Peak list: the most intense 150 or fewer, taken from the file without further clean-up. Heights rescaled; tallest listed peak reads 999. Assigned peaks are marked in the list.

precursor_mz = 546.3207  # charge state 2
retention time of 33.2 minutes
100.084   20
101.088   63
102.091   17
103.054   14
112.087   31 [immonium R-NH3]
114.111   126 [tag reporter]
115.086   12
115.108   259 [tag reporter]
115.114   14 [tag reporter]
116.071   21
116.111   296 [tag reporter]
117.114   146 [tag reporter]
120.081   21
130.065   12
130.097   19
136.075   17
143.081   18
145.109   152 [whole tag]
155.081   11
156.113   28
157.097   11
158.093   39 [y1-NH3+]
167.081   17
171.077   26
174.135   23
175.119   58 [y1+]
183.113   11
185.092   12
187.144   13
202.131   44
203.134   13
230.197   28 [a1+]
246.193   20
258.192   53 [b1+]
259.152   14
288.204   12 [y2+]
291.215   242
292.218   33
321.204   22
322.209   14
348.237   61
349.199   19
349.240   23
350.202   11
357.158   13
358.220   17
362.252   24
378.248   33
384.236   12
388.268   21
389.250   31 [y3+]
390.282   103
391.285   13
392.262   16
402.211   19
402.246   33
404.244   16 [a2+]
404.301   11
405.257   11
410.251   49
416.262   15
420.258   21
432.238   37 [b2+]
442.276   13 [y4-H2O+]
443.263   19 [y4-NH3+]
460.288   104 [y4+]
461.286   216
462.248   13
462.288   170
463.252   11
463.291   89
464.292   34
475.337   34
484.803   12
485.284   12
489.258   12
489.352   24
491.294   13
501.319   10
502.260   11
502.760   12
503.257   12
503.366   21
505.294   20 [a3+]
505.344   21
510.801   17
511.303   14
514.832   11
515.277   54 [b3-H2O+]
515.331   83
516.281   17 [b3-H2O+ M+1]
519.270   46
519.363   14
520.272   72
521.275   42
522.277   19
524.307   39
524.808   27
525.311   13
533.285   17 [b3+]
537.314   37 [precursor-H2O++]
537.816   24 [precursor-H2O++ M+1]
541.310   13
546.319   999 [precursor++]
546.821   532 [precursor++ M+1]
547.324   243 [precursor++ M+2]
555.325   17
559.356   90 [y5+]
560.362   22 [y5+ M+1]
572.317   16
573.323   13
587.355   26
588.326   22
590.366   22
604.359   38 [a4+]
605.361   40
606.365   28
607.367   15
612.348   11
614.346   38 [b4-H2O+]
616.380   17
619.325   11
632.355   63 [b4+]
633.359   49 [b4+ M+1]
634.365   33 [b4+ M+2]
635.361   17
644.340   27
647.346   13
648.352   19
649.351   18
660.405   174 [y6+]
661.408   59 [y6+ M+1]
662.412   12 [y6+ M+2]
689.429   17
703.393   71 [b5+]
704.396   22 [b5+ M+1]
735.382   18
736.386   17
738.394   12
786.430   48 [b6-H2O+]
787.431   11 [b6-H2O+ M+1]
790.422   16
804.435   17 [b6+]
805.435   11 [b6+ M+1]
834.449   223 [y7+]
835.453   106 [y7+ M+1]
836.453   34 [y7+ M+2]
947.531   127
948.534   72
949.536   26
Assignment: (itraq4)-LC(pam)TVATLR (90%)
Mods: an iTRAQ 4-plex tag on the N-terminus and propionamide on C2
Elemental formula: C44[13C]3H86N13[15N]O13S
Monoisotopic mass: 1090.6291 Da
Error: -2.0 ppm
Cleavages seen: 7 of 7
Protein match: Albumin (ALB, P02768)
Taxon: Homo sapiens
Neutral mass: 1090.627 Da

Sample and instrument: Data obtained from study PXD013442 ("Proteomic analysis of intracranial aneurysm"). Sample species: Homo sapiens. The enzyme used for digestion was trypsin. Instrument = LTQ Orbitrap; fragmentation = HCD.